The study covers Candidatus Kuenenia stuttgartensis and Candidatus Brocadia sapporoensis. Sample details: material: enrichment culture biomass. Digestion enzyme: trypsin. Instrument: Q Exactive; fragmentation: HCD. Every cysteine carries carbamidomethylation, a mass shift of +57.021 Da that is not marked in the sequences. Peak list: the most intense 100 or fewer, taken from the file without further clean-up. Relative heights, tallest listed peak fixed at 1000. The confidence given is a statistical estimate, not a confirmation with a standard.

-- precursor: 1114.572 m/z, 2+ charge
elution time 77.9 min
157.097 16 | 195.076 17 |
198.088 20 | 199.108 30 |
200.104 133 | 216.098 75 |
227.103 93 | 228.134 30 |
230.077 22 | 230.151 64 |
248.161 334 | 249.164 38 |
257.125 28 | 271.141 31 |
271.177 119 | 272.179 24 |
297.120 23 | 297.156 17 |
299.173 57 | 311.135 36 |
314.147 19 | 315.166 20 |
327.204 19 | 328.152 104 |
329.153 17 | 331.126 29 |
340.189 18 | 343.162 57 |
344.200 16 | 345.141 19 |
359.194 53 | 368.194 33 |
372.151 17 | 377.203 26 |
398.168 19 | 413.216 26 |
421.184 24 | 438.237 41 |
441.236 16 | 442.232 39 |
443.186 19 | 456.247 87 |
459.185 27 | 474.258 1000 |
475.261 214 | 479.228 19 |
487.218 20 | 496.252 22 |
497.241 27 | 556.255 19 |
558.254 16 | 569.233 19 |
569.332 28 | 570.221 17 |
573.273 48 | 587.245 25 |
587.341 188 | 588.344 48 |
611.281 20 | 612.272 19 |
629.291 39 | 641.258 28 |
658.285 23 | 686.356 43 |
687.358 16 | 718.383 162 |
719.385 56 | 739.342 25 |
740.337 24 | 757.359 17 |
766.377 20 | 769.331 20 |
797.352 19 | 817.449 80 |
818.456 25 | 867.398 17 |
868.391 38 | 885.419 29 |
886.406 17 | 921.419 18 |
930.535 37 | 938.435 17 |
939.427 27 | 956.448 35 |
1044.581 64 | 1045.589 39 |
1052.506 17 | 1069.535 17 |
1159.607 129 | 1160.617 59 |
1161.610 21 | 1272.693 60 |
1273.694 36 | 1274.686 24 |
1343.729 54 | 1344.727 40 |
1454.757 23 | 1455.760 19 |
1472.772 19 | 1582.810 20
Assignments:
474.258  y4
248.161  y2
475.261  y4 13C
587.341  y5
718.383  y6
200.104  b3
1159.607  y10
271.177  a4
328.152  int. PET
227.103  int. PE
456.247  y4-18
817.449  y7
216.098  int. NT
230.151  y2-18
1044.581  y9
1272.693  y11
1160.617  y10 13C
299.173  b4
343.162  int. LN[Deamidated]N
719.385  y6 13C
1343.729  y12
359.194  y3-18
588.344  y5 13C
1344.727  y12 13C
1045.589  y9 13C
629.291  b7
442.232  int. N[Deamidated]NIV
868.391  b9-17
249.164  y2 13C
930.535  y8
1273.694  y11 13C
956.448  b10
271.141  int. GVN
228.134  int. NI
199.108  int. PE-28
331.126  int. NTD
569.332  y5-18
257.125  int. QQ
939.427  b10-17
459.185  int. NTDQ
497.241  b6-17
413.216  b5
377.203  y3
739.342  b8-18
818.456  y7 13C
272.179  a4 13C
1454.757  y13-17
230.077  int. N[Deamidated]N
496.252  b6-18
198.088  int. NT-18
611.281  b7-18
315.166  int. VNT
1582.810  y14-17
1455.760  y13-17 13C
327.204  int. NIV
345.141  int. TDQ
340.189  int. LPE
372.151  int. DQQ
867.398  b9-18
1052.506  b11-17
297.156  int. VNT-18
329.153  int. PET 13C
938.435  b10-18
1069.535  b11
441.236  int. LPET
344.200  int. IVM
157.097  int. GV
Suggested sequence: AAGVNTDQQALN[Deamidated]NIVMLPETK
Match confidence: 95%
Bonds covered: 15 of 20 | Source protein: Putative PQQ biosynthesis protein C (pqqC, Q1PYI1) | Taxon: Kuenenia stuttgartiensis